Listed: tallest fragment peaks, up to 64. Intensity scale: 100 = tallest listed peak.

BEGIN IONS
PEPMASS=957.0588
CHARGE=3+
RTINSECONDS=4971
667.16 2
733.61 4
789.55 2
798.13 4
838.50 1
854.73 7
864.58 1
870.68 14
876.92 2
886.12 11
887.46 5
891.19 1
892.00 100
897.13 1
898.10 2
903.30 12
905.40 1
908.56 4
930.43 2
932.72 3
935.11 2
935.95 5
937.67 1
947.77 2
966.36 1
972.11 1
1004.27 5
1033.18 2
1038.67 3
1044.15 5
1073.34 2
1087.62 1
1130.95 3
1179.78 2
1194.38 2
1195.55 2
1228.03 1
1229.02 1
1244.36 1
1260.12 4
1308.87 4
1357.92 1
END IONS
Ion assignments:
733.61	b11^2+
798.13	b12^2+ +E
854.73	b13^2+ +I
1038.67	b17-H3PO4^2+
1308.87	b21-H3PO4^2+
Rank 1: (+229.16)-AFWM(+15.99)AIGGDRDEIEGLS(+79.97)S(+79.97)DEEH (prob. 95%)
Chemical formula: C113[13C]4H176N29[15N]O48P2S
Matched intensity: 10%
Bonds covered: 3 of 21
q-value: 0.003
Protein match: Alpha- and gamma-adaptin-binding protein p34 (AAGAB, Q6PD74)
Order not fixed by the main ion series: A1-D11, E14-H22

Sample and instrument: The sample was obtained from Homo sapiens. The study examines how short (3 h) amino acid withdrawal remodels the phosphoproteome of cytosolic and nuclear fractions of HEK293T cells. Fractionated samples from fed and starved cells were combined by TMT labelling, enriched for phosphopeptides and split into high-pH fractions. Sample conditions: strain: HEK293T; material: cells; extract: phosphopeptide enrichment (Fe-NTA); fraction: 6. Proteins were cut into peptides with trypsin. Instrument: Orbitrap Fusion Lumos, CID. Fragment tolerance: 0.5 m/z.